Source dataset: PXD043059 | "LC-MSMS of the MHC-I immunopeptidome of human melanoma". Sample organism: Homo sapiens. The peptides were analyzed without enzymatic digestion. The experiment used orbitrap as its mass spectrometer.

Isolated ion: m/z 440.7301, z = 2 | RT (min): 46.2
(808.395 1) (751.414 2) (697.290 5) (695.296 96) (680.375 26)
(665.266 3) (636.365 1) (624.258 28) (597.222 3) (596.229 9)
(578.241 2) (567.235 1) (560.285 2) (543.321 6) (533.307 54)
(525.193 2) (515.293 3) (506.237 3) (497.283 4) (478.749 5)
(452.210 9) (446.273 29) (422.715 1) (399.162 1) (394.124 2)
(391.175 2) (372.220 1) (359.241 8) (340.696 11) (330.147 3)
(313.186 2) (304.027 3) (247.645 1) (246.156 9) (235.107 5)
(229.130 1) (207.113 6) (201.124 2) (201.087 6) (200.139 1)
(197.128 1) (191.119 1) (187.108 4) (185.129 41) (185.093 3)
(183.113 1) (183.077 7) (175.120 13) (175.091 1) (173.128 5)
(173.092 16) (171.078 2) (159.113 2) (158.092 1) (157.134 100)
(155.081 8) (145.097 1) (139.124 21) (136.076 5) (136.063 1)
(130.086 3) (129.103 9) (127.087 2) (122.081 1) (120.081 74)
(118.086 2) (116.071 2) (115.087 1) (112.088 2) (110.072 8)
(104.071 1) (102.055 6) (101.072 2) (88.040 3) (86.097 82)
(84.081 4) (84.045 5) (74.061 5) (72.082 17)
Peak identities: y1 175.12, y2 246.16, y3 359.24, y4 446.27, y5 533.31, y6 680.38, y6++ 340.70, y7 751.41, b2 201.09, y1-NH3 158.09, y2-NH3 229.13, y5-H2O 515.29, b2-H2O 183.08, b3-H2O 330.15, a1 102.06, a2 173.09, internal-LA-CO 157.13, internal-SL-CO 173.13, internal-SL-H2O 183.11, internal-LA 185.13, internal-SL 201.12, internal-FS-CO 207.11, internal-FS 235.11, E-H2O immonium 84.05, L/I immonium 86.10, R-NH3 immonium 112.09, F immonium 120.08
Sequences that fit:
  EAFSSLAR (99%)
Modifications: none | Elemental formula: C38H61N11O13 | Theoretical neutral mass: 879.4450 Da | Error: +0.7 ppm | Intensity explained: 63% | Source protein: Ras-related protein Rab-13 (RAB13, P51153) | Residues: 160-167 | Species: Homo sapiens | Observed mass: 879.446 Da | Order taken from the database: none